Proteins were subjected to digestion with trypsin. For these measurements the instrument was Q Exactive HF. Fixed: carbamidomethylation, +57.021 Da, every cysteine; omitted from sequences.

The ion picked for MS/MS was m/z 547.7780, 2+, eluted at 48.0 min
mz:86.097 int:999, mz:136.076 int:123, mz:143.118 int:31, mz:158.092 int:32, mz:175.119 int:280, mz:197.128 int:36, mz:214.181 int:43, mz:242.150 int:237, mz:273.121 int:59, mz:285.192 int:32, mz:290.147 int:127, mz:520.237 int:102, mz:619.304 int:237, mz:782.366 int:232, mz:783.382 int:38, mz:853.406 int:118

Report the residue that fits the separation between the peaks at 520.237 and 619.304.
A gap of 99.067 fits valine (V), residue mass 99.068.

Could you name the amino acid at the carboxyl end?
It is arginine (R).

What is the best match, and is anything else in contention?
AGLAYVTEDR
Conf.: almost certain, 99%

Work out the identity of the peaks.
mz,ion
175.119,y1
290.147,y2
520.237,y4
619.304,y5
782.366,y6
853.406,y7
242.150,b3
158.092,y1-NH3
273.121,y2-NH3
86.097,immonium L/I
136.076,immonium Y

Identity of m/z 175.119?
Peak m/z 175.119 -> y1: the last residue (R), charge 1+.